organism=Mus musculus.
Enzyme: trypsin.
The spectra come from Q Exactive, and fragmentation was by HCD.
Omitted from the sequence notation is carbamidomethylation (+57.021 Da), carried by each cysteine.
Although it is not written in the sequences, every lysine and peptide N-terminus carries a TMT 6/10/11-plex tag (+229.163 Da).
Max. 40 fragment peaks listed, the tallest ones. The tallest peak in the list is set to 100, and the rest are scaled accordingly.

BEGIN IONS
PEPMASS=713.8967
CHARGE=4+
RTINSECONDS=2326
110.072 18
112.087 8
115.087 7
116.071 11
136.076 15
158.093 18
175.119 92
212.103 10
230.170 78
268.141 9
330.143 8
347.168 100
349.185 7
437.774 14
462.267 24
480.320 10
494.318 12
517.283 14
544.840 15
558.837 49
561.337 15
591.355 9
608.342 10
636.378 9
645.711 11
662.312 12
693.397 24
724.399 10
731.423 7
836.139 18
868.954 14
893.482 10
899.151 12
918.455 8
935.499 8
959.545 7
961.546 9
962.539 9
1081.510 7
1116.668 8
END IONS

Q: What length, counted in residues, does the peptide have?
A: 19 residues.

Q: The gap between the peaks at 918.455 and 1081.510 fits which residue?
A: gap=163.055; residue=tyrosine (Y); residue mass=163.063

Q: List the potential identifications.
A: GTEKLEPSNKYE[+14.0157]ISIDGDR (confidence 85%)

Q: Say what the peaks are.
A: 112.087 [Imm-R-NH3] | 136.076 [Imm-Y] | 158.093 [y1-NH3+] | 175.119 [y1+] | 230.170 [whole tag] | 330.143 [y3-NH3+] | 347.168 [y3+] | 437.774 [b4++] | 494.318 [b5++] | 517.283 [b3+] | 558.837 [b6++] | 591.355 [b10+++] | 645.711 [b11+++] | 662.312 [y6+] | 693.397 [b12+++] | 836.139 [b16+++] | 868.954 [y13++] | 893.482 [b18+++] | 918.455 [y8+] | 959.545 [b11-NH3++] | 1081.510 [y9+] | 1116.668 [b6+]

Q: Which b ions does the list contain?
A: b3, b4, b5, b6, b10, b11, b12, b16 and b18.

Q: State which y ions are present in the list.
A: y1, y3, y6, y8, y9 and y13.

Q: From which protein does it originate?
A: Titin (Ttn, A2ASS6), residues 9581 to 9599.

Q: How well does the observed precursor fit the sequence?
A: Compared with the calculated m/z (713.8957), the error amounts to +1.4 ppm.